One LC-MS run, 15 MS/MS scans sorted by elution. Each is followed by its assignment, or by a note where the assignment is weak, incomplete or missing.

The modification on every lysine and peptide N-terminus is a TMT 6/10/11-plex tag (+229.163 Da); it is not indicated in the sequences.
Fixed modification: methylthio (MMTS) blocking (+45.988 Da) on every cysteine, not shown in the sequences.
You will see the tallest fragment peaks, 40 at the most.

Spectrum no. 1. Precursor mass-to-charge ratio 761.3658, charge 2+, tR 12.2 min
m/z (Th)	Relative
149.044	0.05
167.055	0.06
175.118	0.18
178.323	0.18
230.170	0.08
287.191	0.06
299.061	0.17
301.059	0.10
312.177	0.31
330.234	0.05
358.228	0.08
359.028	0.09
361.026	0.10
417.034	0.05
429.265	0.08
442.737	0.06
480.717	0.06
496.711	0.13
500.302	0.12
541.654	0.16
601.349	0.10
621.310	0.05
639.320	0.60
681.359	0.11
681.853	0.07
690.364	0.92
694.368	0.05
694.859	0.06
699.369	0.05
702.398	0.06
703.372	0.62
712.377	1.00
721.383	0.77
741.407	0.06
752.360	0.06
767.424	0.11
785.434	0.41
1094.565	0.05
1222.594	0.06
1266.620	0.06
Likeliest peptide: GAAATTT(ph)PTEHR
Assignment confidence: high, 98%
Alternatives: none in contention
Observed mass: 1520.717 Da
Peak assignments:
175.118  y(1)
230.170  tag ion
287.191  b(1)
312.177  y(2)
330.234  a(2)
358.228  b(2)
429.265  b(3)
500.302  b(4)
601.349  b(5)
621.310  y(5)-H2O
639.320  y(5)
702.398  b(6)
712.377  p-H3PO4^2
752.360  p-H2O^2
785.434  b(7)-H3PO4

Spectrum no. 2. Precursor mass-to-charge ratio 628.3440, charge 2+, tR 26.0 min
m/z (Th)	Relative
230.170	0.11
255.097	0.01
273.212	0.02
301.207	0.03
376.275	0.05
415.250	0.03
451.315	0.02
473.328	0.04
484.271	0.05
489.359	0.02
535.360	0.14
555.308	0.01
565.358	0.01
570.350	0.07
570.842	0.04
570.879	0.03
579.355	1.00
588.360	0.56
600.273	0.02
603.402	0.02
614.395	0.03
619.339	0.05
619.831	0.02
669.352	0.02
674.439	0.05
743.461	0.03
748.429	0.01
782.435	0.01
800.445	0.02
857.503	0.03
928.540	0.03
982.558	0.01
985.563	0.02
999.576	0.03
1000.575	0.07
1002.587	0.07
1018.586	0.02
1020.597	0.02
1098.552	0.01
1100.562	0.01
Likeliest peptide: ANS(ph)ANLK
Assignment confidence: high, 99%
Alternatives: none in contention
Observed mass: 1254.673 Da
Peak assignments:
230.170  tag ion
273.212  a(1)
301.207  b(1)
376.275  y(1)
415.250  b(2)
484.271  b(3)-H3PO4
489.359  y(2)
555.308  b(4)-H3PO4
579.355  p-H3PO4^2
603.402  y(3)
619.339  p-H2O^2
619.831  p-NH3^2
669.352  b(5)-H3PO4
674.439  y(4)
743.461  y(5)-H3PO4
782.435  b(6)-H3PO4
857.503  y(6)-H3PO4

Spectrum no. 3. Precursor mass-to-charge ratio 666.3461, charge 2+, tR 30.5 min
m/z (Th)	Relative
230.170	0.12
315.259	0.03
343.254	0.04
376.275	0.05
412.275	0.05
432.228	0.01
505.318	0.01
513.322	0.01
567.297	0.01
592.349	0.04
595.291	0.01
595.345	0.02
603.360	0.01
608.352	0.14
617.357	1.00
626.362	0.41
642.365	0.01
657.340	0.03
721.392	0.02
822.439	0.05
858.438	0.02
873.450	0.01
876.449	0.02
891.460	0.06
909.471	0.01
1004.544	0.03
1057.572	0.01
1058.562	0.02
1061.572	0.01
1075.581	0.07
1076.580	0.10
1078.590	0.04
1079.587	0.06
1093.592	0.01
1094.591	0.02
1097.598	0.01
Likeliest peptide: LS(ph)TESEK
Assignment confidence: high, 99%
Alternatives: none in contention
Observed mass: 1330.678 Da
Peak assignments:
230.170  tag ion
315.259  a(1)
343.254  b(1)
376.275  y(1)
412.275  b(2)-H3PO4
505.318  y(2)
513.322  b(3)-H3PO4
592.349  y(3)
617.357  p-H3PO4^2
642.365  b(4)-H3PO4
657.340  p-H2O^2
721.392  y(4)
822.439  y(5)
858.438  b(6)-H3PO4
891.460  y(6)-H3PO4

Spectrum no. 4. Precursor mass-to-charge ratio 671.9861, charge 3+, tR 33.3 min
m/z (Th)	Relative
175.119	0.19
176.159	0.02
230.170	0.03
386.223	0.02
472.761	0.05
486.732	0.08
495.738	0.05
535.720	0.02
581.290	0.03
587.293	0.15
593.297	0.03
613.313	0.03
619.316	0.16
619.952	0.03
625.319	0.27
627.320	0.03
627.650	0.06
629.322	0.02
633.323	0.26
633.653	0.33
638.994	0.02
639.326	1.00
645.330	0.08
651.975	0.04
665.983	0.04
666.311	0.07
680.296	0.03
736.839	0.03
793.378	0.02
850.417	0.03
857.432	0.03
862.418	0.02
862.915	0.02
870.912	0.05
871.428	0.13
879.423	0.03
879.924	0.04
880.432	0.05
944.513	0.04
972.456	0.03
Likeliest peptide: S(ph)SGREEDEEELLRR
Assignment confidence: low, 55%
Alternatives: SS(ph)GREEDEEELLRR - very low, 35%
Observed mass: 2012.936 Da
Peak assignments under the best match:
175.119  y(1)
230.170  tag ion
386.223  b(2)-H3PO4
472.761  y(7)^2
486.732  b(7)-H3PO4^2
535.720  b(7)^2
639.326  p-H3PO4^3
665.983  p-H2O^3
666.311  p-NH3^3
680.296  b(4)-NH3
736.839  b(11)-H3PO4^2
793.378  b(12)-H3PO4^2
857.432  b(6)-H3PO4
871.428  b(13)-H3PO4^2
944.513  y(7)
972.456  b(7)-H3PO4

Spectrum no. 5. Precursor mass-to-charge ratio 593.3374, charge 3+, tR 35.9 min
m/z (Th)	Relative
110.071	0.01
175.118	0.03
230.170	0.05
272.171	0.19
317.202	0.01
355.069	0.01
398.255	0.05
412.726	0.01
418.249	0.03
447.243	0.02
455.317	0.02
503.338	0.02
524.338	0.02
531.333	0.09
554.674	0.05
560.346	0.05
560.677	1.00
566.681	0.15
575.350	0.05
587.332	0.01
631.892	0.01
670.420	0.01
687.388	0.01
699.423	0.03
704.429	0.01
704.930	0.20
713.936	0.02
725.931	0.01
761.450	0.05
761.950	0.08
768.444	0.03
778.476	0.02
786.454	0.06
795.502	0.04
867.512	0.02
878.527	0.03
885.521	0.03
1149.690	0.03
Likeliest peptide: STLPASVPKS(ph)PR
Assignment confidence: high, 99%
Alternatives: none in contention
Observed mass: 1776.990 Da
Peak assignments:
175.118  y(1)
230.170  tag ion
272.171  y(2)
317.202  b(1)
398.255  y(5)-H3PO4^2
418.249  b(2)
447.243  y(5)^2
455.317  int(PK)
503.338  a(3)
531.333  b(3)
560.677  p-H3PO4^3
575.350  y(9)-H3PO4^2
587.332  p-H2O^3
631.892  y(10)-H3PO4^2
670.420  b(9)^2
699.423  b(5)
704.930  b(10)-H3PO4^2
768.444  b(6)-H2O
786.454  b(6)
795.502  y(5)-H3PO4
867.512  b(7)-H2O
885.521  b(7)
1149.690  y(9)-H3PO4

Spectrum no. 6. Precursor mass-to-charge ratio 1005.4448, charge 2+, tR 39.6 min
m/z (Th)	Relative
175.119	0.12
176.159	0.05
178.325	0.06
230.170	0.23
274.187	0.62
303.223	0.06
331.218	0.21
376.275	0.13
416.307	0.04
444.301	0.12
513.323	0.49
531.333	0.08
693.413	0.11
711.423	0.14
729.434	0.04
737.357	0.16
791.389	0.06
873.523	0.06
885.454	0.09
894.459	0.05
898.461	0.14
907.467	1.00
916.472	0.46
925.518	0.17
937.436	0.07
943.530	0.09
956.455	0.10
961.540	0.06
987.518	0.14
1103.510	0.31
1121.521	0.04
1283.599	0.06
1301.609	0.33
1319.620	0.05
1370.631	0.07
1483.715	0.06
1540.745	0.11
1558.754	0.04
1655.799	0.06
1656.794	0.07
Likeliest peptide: TLS(ph)PTPS(ph)AEGYQDVR
Assignment confidence: low, 55%
Alternatives: TLS(ph)PT(ph)PSAEGYQDVR - low, 40%
Observed mass: 2008.875 Da
Peak assignments under the best match:
175.119  y(1)
230.170  tag ion
274.187  y(2)
303.223  a(1)
331.218  b(1)
416.307  a(2)
444.301  b(2)
513.323  b(3)-H3PO4
711.423  b(5)-H3PO4
737.357  y(6)
791.389  b(5)-H2O
937.436  y(8)
956.455  p-H3PO4^2
1103.510  y(10)-H3PO4
1301.609  y(12)-H3PO4

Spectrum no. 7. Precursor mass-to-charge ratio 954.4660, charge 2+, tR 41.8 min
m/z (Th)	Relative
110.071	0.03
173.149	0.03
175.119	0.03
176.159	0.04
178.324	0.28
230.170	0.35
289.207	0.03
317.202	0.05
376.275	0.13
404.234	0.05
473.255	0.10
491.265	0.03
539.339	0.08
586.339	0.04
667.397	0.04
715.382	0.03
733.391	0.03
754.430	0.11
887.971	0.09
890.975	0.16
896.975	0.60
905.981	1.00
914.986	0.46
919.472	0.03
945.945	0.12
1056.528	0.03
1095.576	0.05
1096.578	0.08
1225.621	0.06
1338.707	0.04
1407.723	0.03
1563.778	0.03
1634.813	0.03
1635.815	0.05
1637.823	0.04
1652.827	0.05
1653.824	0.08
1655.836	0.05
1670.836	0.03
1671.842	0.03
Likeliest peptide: SSS(ph)LEGFHSQYK
Assignment confidence: fairly high, 95%
Alternatives: none in contention
Observed mass: 1906.917 Da
Peak assignments:
110.071  imm H
230.170  tag ion
289.207  a(1)
317.202  b(1)
376.275  y(1)
404.234  b(2)
473.255  b(3)-H3PO4
539.339  y(2)
586.339  b(4)-H3PO4
667.397  y(3)
715.382  b(5)-H3PO4
754.430  y(4)
919.472  b(7)-H3PO4
1056.528  b(8)-H3PO4
1095.576  y(7)

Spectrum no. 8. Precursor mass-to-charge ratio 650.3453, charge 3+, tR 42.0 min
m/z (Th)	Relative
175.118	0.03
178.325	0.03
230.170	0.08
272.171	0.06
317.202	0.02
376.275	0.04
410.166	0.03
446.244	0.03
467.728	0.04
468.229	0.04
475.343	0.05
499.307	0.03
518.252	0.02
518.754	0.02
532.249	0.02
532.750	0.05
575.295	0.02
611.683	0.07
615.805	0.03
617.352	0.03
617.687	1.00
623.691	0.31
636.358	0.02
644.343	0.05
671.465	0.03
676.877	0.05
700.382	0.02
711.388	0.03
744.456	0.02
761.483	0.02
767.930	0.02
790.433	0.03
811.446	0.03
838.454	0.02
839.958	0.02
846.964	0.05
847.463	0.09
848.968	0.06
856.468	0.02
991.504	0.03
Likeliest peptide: SLS(ph)GSGYGAVTAGKR
Assignment confidence: fairly high, 90%
Alternatives: SLSGS(ph)GYGAVTAGKR - very low, 10%
Observed mass: 1948.014 Da
Peak assignments under the best match:
175.118  y(1)
230.170  tag ion
317.202  b(1)
499.307  b(3)-H3PO4
617.687  p-H3PO4^3
644.343  p-H2O^3
676.877  y(12)^2
700.382  b(6)-H3PO4
711.388  y(13)-H3PO4^2
744.456  y(5)-NH3
761.483  y(5)
767.930  y(14)-H3PO4^2
991.504  b(9)-H3PO4

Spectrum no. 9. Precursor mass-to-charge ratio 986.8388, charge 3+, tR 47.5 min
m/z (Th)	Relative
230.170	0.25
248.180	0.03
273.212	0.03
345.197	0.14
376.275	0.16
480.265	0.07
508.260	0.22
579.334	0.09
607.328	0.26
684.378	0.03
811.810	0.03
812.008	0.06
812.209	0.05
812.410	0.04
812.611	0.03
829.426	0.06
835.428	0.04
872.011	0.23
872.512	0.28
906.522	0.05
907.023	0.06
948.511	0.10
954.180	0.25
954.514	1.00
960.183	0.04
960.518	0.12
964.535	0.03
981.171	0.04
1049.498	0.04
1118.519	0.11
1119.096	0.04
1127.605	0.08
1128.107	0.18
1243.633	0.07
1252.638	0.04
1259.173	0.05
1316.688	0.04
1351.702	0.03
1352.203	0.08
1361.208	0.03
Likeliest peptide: DYVPTEDS(ph)PRLEVENKGDK
Assignment confidence: fairly high, 90%
Alternatives: none in contention
Observed mass: 2957.495 Da
Peak assignments:
230.170  tag ion
345.197  b(1)
376.275  y(1)
480.265  a(2)
508.260  b(2)
579.334  a(3)
607.328  b(3)
872.011  y(11)^2
872.512  y(11)^2 M+1
906.522  y(12)-H3PO4^2
907.023  y(12)-H3PO4^2 M+1
954.180  p-H3PO4^3
981.171  p-NH3^3
1049.498  b(7)
1118.519  b(8)-H3PO4
1127.605  y(16)-H3PO4^2
1128.107  y(16)-H3PO4^2 M+1

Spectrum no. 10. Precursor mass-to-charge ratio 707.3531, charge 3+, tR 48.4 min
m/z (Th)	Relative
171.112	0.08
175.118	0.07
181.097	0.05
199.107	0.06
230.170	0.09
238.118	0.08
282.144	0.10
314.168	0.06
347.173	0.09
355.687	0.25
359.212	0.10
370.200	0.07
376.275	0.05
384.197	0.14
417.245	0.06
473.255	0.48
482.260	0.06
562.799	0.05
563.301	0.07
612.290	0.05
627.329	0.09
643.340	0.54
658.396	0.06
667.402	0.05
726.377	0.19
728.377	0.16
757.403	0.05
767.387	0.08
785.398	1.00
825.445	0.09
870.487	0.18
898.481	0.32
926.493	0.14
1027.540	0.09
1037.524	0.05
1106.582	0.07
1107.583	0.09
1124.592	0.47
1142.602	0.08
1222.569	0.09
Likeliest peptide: ENPGTGIPTTVT(ph)PEIER
Assignment confidence: high, 99%
Alternatives: none in contention
Observed mass: 2119.037 Da
Peak assignments:
171.112  int(GI)
175.118  y(1)
181.097  int(PT-H2O)
199.107  int(PT)
230.170  tag ion
359.212  b(1)
417.245  y(3)
473.255  b(2)
562.799  y(10)-H3PO4^2
563.301  y(10)-H3PO4^2 M+1
627.329  b(4)
643.340  y(5)
726.377  y(6)-H3PO4
728.377  b(5)
757.403  a(6)
767.387  b(6)-H2O
785.398  b(6)
825.445  y(7)-H3PO4
870.487  a(7)
898.481  b(7)
926.493  y(8)-H3PO4
1027.540  y(9)-H3PO4
1124.592  y(10)-H3PO4
1222.569  y(10)

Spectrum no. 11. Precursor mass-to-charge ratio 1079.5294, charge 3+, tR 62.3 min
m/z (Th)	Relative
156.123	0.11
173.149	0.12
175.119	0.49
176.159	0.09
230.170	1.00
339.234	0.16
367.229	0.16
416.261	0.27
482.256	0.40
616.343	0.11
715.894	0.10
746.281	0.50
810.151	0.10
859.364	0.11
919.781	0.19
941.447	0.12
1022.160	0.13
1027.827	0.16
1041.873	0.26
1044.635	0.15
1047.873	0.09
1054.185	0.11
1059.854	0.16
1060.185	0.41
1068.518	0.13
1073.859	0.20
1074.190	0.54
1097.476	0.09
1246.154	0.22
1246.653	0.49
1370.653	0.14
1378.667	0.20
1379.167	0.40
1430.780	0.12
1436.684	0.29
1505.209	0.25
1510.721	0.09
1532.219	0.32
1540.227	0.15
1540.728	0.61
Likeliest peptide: HDCDLLREQYEEEQEAKAELQR
Assignment confidence: fairly high, 90%
Alternatives: none in contention
Observed mass: 3235.566 Da
Peak assignments:
175.119  y(1)
230.170  tag ion
339.234  a(1)
367.229  b(1)
416.261  y(3)
482.256  b(2)
616.343  y(5)
715.894  y(10)^2
746.281  b(4)
859.364  b(5)
1044.635  y(7)
1073.859  p-NH3^3
1074.190  p-NH3^3 M+1
1246.154  y(18)^2
1246.653  y(18)^2 M+1
1430.780  y(10)

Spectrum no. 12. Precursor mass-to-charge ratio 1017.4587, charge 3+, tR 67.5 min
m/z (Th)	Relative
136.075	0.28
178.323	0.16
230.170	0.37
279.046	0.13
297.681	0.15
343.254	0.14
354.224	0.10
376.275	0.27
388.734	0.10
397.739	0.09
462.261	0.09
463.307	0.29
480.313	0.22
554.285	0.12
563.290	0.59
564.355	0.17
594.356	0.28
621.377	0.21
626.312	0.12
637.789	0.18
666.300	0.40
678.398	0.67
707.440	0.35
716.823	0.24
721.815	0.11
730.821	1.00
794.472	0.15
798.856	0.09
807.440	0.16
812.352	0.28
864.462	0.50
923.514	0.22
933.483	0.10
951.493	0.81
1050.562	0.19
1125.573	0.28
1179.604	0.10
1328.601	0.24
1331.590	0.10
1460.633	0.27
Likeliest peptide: IHNLSESDCGEYVCEVSGEGGTSK
Assignment confidence: high, 99%
Alternatives: none in contention
Observed mass: 3049.354 Da
Peak assignments:
136.075  imm Y
230.170  tag ion
279.046  int(CE)
297.681  b(3)^2
343.254  b(1)
354.224  b(4)^2
376.275  y(1)
388.734  b(5)-H2O^2
397.739  b(5)^2
462.261  b(6)^2
463.307  y(2)
480.313  b(2)
554.285  b(8)-H2O^2
563.290  b(8)^2
564.355  y(3)
594.356  b(3)
621.377  y(4)
637.789  b(9)^2
666.300  b(10)^2
678.398  y(5)
707.440  b(4)
721.815  b(11)-H2O^2
730.821  b(11)^2
794.472  b(5)
807.440  y(6)
812.352  b(12)^2
864.462  y(7)
923.514  b(6)
933.483  y(8)-H2O
951.493  y(8)
1050.562  y(9)
1125.573  b(8)
1179.604  y(10)
1328.601  y(11)
1331.590  b(10)
1460.633  b(11)

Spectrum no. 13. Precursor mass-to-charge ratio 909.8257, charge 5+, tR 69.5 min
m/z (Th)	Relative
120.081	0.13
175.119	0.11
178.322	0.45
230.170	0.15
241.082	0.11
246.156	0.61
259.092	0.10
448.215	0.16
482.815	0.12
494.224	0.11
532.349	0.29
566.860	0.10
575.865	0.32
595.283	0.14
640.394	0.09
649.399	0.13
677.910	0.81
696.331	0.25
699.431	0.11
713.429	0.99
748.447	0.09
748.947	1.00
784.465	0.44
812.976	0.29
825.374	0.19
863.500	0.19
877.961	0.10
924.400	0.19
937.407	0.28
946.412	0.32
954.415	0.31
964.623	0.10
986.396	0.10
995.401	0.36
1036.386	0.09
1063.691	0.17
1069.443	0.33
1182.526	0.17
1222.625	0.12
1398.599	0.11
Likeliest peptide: KYTLVSFGAAAGTGTEEEDGIPPTS(ph)ESELDEETFSDAR
Assignment confidence: medium, 65%
Alternatives: KYTLVSFGAAAGTGTEEEDGIPPT(ph)SESELDEETFSDAR - very low, 30%; KYTLVSFGAAAGTGTEEEDGIPPTSES(ph)ELDEETFSDAR - very low, 5%
Observed mass: 4544.092 Da
Peak assignments under the best match:
120.081  imm F
175.119  y(1)
230.170  tag ion
241.082  int(EE-H2O)
246.156  y(2)
259.092  int(EE)
448.215  y(4)
482.815  b(4)^2
532.349  b(5)^2
566.860  b(6)-H2O^2
575.865  b(6)^2
595.283  y(5)
640.394  b(7)-H2O^2
649.399  b(7)^2
677.910  b(8)^2
696.331  y(6)
713.429  b(9)^2
748.947  b(10)^2
784.465  b(11)^2
812.976  b(12)^2
825.374  y(7)
863.500  b(13)^2
946.412  y(17)-H3PO4^2
954.415  y(8)
964.623  b(4)
986.396  y(17)-H2O^2
995.401  y(17)^2
1063.691  b(5)
1069.443  y(9)
1182.526  y(10)
1398.599  y(12)

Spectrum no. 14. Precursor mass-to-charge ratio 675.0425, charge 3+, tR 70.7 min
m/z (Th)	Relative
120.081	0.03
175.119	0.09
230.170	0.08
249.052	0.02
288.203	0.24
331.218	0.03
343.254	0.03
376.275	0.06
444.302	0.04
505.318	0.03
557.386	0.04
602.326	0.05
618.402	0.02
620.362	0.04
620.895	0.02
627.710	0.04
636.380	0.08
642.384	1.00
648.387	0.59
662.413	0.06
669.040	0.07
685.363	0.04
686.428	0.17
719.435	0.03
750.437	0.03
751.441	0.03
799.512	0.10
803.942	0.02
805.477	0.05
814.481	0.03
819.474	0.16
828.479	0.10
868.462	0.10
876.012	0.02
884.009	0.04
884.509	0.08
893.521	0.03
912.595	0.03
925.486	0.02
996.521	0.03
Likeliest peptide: TLIEILATRT(ph)NAEIR
Assignment confidence: fairly high, 95%
Alternatives: none in contention
Observed mass: 2022.106 Da
Peak assignments:
175.119  y(1)
230.170  tag ion
288.203  y(2)
331.218  b(1)
444.302  b(2)
557.386  b(3)
602.326  y(5)
620.362  y(11)-H3PO4^2
620.895  b(9)^2
642.384  p-H3PO4^3
662.413  b(10)-H3PO4^2
669.040  p-H2O^3
685.363  y(6)-H3PO4
686.428  b(4)
719.435  b(11)-H3PO4^2
799.512  b(5)
803.942  b(12)^2
819.474  b(13)-H3PO4^2
868.462  b(13)^2
876.012  b(14)-H3PO4^2
912.595  b(6)

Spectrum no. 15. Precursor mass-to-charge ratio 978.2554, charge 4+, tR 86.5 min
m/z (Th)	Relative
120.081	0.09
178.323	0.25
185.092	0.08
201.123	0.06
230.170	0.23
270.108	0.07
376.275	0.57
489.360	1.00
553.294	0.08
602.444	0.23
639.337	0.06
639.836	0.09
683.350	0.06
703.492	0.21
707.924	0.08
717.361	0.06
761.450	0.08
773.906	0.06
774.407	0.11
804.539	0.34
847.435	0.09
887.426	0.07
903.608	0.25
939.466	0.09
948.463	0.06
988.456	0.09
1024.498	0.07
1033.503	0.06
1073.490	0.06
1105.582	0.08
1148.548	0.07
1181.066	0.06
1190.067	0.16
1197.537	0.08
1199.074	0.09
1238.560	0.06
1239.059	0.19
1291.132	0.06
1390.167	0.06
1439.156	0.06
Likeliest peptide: FRLDTQDTASS(ph)LQSDSTTETIAESIVTTILK
Assignment confidence: low, 45%
Alternatives: FRLDTQDTAS(ph)SLQSDSTTETIAESIVTTILK - very low, 35%; something else - very low, 20%
Observed mass: 3908.992 Da
Peak assignments under the best match:
120.081  imm F
201.123  int(SI)
230.170  tag ion
376.275  y(1)
489.360  y(2)
553.294  b(7)^2
602.444  y(3)
639.337  b(9)^2
639.836  b(9)^2 M+1
703.492  y(4)
717.361  b(11)-H3PO4^2
761.450  b(4)
773.906  b(12)-H3PO4^2
804.539  y(5)
903.608  y(6)
1073.490  b(17)-NH3^2
1105.582  b(7)
1238.560  b(20)-H2O^2
1239.059  b(20)-NH3^2
1439.156  b(24)-NH3^2

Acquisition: The sample material stems from Mus musculus. Recorded for this sample: strain: C57BL/6J; material: quadriceps muscle; extract: TiO2 phosphopeptide enrichment (acetyl-lysine flow-through); sex: female; mixed groups: young, aged, aged + Corylin, pooled reference. Digestion: trypsin. Spectra from Orbitrap Fusion Lumos.